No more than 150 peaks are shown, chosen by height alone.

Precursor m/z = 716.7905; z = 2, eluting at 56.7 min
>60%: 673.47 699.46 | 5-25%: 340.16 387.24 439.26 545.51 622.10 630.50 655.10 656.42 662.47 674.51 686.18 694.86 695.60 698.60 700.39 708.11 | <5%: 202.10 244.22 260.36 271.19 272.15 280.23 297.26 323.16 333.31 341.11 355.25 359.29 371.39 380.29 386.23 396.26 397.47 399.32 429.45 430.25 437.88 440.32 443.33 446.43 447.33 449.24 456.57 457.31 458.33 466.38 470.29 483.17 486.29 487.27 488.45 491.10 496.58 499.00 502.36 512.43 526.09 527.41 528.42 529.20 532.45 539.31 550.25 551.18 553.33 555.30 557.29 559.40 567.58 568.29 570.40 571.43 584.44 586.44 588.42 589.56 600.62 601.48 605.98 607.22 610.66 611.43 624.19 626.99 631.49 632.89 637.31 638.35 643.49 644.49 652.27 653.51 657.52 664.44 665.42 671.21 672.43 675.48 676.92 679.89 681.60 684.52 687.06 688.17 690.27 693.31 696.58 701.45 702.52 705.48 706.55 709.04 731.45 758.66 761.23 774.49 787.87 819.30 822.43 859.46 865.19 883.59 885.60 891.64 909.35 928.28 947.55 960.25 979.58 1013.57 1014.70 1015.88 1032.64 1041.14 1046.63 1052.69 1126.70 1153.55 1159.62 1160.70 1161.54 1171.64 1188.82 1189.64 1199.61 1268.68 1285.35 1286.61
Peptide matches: {"(carb)-EVDYC(cam)TC(cam)EVSK": "40%", "anything else": "60%"}
Precursor neutral mass: 1431.566 Da
Annotation:
  387.24 b3
  550.25 b4
  708.11 precursor-H2O 2+
  883.59 y7
  1046.63 y8
  1161.54 y9
  1286.61 b10

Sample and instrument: Organism(s): Bacillus subtilis subsp. subtilis str. 168. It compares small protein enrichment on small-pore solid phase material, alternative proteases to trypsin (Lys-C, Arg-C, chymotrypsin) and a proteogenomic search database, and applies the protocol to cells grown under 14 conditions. Sample conditions: strain: 168 trp+; material: cells; extract: Lys-C digest; method: LTQ Orbitrap Elite, CID. The proteins underwent trypsin digestion. Fragmented by CID. Fragment masses are of low resolution, good to about 0.5 m/z.